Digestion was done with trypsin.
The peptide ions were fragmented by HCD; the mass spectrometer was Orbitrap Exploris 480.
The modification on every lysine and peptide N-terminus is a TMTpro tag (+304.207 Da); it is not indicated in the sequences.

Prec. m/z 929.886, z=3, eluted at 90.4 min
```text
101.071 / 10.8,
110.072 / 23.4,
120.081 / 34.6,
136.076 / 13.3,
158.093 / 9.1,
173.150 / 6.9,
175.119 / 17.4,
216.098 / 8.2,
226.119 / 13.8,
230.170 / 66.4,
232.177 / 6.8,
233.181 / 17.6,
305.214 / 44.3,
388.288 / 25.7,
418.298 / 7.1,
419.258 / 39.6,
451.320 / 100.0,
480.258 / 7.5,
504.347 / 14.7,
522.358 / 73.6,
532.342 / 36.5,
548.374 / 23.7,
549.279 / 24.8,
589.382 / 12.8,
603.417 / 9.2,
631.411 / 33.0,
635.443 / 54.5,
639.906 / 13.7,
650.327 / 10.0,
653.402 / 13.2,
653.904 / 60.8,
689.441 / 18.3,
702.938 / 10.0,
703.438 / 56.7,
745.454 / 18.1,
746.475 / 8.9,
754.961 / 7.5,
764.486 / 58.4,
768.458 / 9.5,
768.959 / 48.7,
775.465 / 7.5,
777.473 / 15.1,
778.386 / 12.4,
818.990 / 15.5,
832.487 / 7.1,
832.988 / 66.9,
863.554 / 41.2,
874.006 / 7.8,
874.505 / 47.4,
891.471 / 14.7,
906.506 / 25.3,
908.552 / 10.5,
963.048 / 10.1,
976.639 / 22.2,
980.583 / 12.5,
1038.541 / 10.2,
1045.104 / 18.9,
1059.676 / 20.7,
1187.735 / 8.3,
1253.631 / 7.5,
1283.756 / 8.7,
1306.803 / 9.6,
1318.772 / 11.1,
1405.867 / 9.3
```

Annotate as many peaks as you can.
451.320 -> y_1 +K; 522.358 -> y_2 +A; 635.443 -> y_3 +L; 764.486 -> y_4 +E; 863.554 -> y_5 +V; 976.639 -> y_6 +L; 419.258 -> b_1 +N; 532.342 -> b_2 +L; 631.411 -> b_3 +V; 745.454 -> b_4 +N; 589.382 -> b_5++ +K; 1306.803 -> b_6 +E; 653.904 -> b_6++; 1405.867 -> b_7 +V; 703.438 -> b_7++; 768.959 -> b_8++ +M; 832.988 -> b_9++ +Q; 906.506 -> b_10++ +M(ox); 963.048 -> b_11++ +L; 746.475 -> y_4-H2O; 1059.676 -> y_7-CH4SO; 1187.735 -> y_8-CH4SO; 1318.772 -> y_9-CH4SO; 504.347 -> a_2; 603.417 -> a_3; 908.552 -> precursor-CH4SO+++; 775.465 -> VNKE internal; 101.071 -> immonium Q; 305.214 -> cleaved tag

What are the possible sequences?
NLVNKEVMQM(ox)LVELAK
Match confidence: 0.99

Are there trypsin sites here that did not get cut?
No cut occurred after K5, so the count is 1.

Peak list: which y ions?
y1, y2, y3, y4, y5 and y6.

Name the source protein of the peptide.
Glucose-6-phosphate isomerase (Gpi, P06745), residues 58 to 73; it is shared, with other genes numbering 1.